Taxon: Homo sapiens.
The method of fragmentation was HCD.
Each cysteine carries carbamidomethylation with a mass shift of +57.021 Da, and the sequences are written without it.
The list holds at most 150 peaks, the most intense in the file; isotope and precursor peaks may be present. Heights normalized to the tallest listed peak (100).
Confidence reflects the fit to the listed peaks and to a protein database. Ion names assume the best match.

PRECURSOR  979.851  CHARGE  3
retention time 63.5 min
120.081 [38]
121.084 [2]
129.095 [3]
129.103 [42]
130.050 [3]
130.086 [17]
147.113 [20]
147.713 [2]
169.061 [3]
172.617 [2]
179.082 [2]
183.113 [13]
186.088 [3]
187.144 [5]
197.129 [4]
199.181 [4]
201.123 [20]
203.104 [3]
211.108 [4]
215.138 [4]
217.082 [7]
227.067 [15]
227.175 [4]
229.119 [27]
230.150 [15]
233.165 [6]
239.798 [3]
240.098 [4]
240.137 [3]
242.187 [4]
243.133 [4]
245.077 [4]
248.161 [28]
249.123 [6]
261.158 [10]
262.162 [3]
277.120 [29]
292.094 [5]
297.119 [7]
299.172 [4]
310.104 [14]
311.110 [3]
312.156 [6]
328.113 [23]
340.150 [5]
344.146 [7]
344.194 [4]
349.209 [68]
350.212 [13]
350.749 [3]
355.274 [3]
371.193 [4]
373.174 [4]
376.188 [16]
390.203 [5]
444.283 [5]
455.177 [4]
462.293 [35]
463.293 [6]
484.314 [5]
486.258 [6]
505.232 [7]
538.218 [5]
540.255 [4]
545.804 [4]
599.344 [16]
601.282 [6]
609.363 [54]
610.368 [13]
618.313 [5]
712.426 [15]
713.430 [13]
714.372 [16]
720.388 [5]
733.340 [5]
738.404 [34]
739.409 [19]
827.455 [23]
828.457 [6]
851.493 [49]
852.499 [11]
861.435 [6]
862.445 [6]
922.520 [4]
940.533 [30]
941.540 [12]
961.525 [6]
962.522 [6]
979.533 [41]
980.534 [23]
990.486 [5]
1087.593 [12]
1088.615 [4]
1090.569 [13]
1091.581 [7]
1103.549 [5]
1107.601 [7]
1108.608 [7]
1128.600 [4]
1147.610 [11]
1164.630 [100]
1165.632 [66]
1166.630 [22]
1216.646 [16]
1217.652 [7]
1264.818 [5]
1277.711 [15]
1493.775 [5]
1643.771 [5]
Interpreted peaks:
m/z 120.081: imm. F
m/z 121.084: imm. F 13C
m/z 129.103: y1-H2O
m/z 130.086: y1-NH3
m/z 147.113: y1
m/z 186.088: internal GQ
m/z 187.144: internal TI-CO
m/z 197.129: internal TI-H2O
m/z 199.181: a2
m/z 201.123: internal DI-CO
m/z 203.104: internal TT
m/z 215.138: internal TI
m/z 217.082: internal DT
m/z 227.067: internal ED-H2O
m/z 227.175: b2
m/z 229.119: internal DI
m/z 230.150: y2-H2O
m/z 233.165: internal LF-CO
m/z 242.187: internal LK
m/z 243.133: internal LE
m/z 245.077: internal ED
m/z 248.161: y2
m/z 249.123: internal FE-CO
m/z 261.158: internal LF
m/z 262.162: internal LF 13C
m/z 277.120: internal FE
m/z 299.172: internal IGQ
m/z 344.146: internal DID
m/z 349.209: y3
m/z 350.212: y3 13C
m/z 355.274: b3
m/z 371.193: internal QLE
m/z 373.174: internal KED
m/z 376.188: internal DLF
m/z 390.203: internal LFE
m/z 444.283: y4-H2O
m/z 462.293: y4
m/z 463.293: y4 13C
m/z 484.314: b4
m/z 486.258: internal LKED
m/z 505.232: internal DLFE
m/z 599.344: b5
m/z 609.363: y5
m/z 610.368: y5 13C
m/z 712.426: b6
m/z 713.430: b6 13C
m/z 714.372: b12-NH3++
m/z 720.388: y6-H2O
m/z 738.404: y6
m/z 739.409: y6 13C
m/z 827.455: b7
m/z 828.457: b7 13C
m/z 851.493: y7
m/z 852.499: y7 13C
m/z 922.520: b8-H2O
m/z 940.533: b8
m/z 941.540: b8 13C
m/z 961.525: y8-H2O
m/z 962.522: y8-H2O 13C
m/z 1087.593: b9
m/z 1090.569: y9-NH3
m/z 1091.581: y9-NH3 13C
m/z 1107.601: y9
m/z 1108.608: y9 13C
m/z 1147.610: y10-NH3
m/z 1164.630: y10
m/z 1165.632: y10 13C
m/z 1166.630: y10 13C2
m/z 1216.646: b10
m/z 1217.652: b10 13C
m/z 1277.711: y11
m/z 1493.775: y13
Best candidate: LLKEDIDLFEVEDTIGQQLEFLTTK
Conf.: secure, 99%
Competing matches: nothing close
Mods: none; Intensity explained: 82%; Cleavages seen: 20 of 24; Organism: Homo sapiens; Residues whose order the peaks leave open: V11-E12, D13-T14